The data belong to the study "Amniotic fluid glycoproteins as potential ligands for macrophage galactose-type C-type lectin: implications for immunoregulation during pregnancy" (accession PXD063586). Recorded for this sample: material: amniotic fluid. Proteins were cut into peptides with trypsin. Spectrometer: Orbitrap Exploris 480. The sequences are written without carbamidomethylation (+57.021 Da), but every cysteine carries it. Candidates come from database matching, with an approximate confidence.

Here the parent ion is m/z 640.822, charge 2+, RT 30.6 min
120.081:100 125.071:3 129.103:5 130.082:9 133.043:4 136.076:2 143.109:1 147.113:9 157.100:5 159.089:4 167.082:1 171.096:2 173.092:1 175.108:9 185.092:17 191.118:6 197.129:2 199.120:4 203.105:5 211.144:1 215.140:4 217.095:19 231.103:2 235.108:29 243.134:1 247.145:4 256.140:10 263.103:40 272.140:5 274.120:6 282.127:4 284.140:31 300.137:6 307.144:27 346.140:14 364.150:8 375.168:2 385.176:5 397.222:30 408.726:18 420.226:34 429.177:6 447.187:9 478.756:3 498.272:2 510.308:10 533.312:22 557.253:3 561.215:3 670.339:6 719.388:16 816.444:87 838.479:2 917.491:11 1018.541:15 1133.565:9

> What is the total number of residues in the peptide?
Its length is 10 residues.

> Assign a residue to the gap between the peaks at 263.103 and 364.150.
The interval measures 101.047 and matches threonine (T), residue mass 101.048.

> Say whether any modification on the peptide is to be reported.
The answer is no.

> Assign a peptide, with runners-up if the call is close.
FDTTPWILCK - 99%

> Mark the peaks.
120.08 = imm F | 816.44 = y6 | 263.10 = b2 | 420.23 = y3 | 284.14 = PW internal | 397.22 = PWI internal | 235.11 = a2 | 307.14 = y2 | 533.31 = y4 | 408.73 = y6^2+ | 719.39 = y5 | 1018.54 = y8 | 346.14 = b3-H2O | 917.49 = y7 | 510.31 = PWIL internal | 147.11 = y1 | 1133.57 = y9 | 447.19 = b4-H2O | 364.15 = b3 | 274.12 = LC internal | 670.34 = PWILC internal | 129.10 = y1-H2O | 133.04 = imm C(cam) | 498.27 = TPWI internal